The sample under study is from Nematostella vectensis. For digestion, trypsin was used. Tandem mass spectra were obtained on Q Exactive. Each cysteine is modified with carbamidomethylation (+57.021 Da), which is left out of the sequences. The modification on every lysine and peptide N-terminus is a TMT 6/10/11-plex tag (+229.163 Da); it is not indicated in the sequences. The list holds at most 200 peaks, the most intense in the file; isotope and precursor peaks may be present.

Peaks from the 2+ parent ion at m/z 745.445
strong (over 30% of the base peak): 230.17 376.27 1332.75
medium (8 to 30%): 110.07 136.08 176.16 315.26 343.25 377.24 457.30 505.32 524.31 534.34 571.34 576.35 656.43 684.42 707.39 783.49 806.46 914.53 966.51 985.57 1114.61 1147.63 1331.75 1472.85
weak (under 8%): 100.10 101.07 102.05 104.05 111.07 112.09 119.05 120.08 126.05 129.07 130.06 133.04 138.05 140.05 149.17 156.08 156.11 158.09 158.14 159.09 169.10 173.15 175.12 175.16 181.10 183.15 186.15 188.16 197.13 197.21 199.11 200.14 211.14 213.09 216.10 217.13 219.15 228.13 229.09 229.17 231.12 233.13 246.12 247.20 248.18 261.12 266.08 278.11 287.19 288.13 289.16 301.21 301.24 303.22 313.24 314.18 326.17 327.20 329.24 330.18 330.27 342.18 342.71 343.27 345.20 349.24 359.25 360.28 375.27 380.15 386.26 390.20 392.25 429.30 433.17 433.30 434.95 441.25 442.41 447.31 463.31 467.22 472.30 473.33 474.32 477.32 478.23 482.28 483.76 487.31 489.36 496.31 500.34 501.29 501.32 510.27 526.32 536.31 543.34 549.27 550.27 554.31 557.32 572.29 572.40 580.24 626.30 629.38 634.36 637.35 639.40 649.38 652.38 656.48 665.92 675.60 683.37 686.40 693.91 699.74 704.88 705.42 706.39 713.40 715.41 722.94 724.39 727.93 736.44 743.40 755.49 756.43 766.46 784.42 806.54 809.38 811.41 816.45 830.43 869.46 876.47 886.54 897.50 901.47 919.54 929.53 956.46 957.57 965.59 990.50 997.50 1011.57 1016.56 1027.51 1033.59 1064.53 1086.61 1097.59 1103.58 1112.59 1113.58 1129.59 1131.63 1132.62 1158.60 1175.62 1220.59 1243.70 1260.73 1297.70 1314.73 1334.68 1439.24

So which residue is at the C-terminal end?
Residue: lysine (K).

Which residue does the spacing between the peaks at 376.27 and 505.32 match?
Between the peaks lies a gap of 129.05, matching glutamate (E), for which the residue mass is 129.04.

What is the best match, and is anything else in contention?
LNNLVMAEK [99%]

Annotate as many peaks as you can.
imm(E) 102.05, imm(M) 104.05, intact tag 230.17, a_1 315.26, NLV internal 327.20, NNL internal 342.18, b_1 343.25, y_4-H2O^2 345.20, y_1-NH3 359.25, y_1 376.27, a_2 429.30, NNLV internal 441.25, b_2 457.30, y_2-H2O 487.31, y_2 505.32, a_3 543.34, b_3-NH3 554.31, b_3 571.34, y_3 576.35, a_4 656.43, b_4 684.42, y_4 707.39, p-H2O^2 736.44, a_5 755.49, b_5-NH3 766.46, b_5 783.49, y_5 806.46, a_6 886.54, b_6-NH3 897.50, b_6 914.53, y_6 919.54, a_7 957.57, b_7 985.57, y_7-NH3 1016.56, y_7 1033.59, a_8 1086.61, b_8-NH3 1097.59, b_8 1114.61, y_8 1147.63

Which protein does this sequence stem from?
Tetratricopeptide repeat protein 7 N-terminal domain-containing protein (NEMVEDRAFT_v1g186808, A7S813), residues 777 to 785.

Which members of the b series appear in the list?
b1, b2, b3, b4, b5, b6, b7 and b8.

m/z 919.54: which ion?
Ion y_6 is the peak at m/z 919.54: the last 6 residues (LVMAEK), charge 1+.